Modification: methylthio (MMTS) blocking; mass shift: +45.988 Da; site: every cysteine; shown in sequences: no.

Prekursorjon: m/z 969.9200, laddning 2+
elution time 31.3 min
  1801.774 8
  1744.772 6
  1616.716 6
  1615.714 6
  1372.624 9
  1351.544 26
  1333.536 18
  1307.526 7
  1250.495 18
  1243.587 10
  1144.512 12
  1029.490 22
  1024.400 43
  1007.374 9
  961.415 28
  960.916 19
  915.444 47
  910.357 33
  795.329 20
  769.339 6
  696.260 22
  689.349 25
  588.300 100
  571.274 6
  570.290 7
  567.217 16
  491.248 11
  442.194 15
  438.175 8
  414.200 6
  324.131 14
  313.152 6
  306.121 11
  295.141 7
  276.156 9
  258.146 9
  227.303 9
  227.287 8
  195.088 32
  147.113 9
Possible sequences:
1) HGENEEVDNPETPSQEK - 99%
Molecular formula: C78H119N23O35
Mass error: +0.8 ppm
Bond coverage: 14 of 16
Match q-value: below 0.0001
Residues whose order the peaks leave open: P10-E11, S14-Q15
Annotated peaks: {"147.11": "y1", "195.09": "b2", "258.15": "y2-H2O", "276.16": "y2", "295.14": "PSQ-H2O internal", "306.12": "b3-H2O", "313.15": "PSQ internal", "324.13": "b3", "414.20": "TPSQ internal", "438.18": "b4", "442.19": "NPET internal", "491.25": "y4", "567.22": "b5", "570.29": "y5-H2O", "571.27": "y5-NH3", "588.30": "y5", "689.35": "y6", "696.26": "b6", "795.33": "b7", "910.36": "b8", "915.44": "y8", "960.92": "p-H2O++", "961.42": "p-NH3++", "1007.37": "b9-NH3", "1024.40": "b9", "1029.49": "y9", "1144.51": "y10", "1243.59": "y11", "1250.50": "b11", "1333.54": "b12-H2O", "1351.54": "b12", "1372.62": "y12", "1615.71": "y14", "1616.72": "y14 iso1", "1801.77": "y16"}

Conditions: Taxon: Arabidopsis thaliana. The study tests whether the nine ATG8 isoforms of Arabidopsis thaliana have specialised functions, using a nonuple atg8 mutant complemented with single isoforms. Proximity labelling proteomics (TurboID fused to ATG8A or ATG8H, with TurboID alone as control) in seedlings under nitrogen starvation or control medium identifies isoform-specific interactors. Conditions of this sample: strain: Col-0; material: seedlings, 7-day-old; extract: streptavidin pull-down of biotinylated proteins, on-bead trypsin digest. The proteins had been digested by trypsin. The measurements used Orbitrap Exploris 480 as the mass spectrometer and HCD for fragmentation.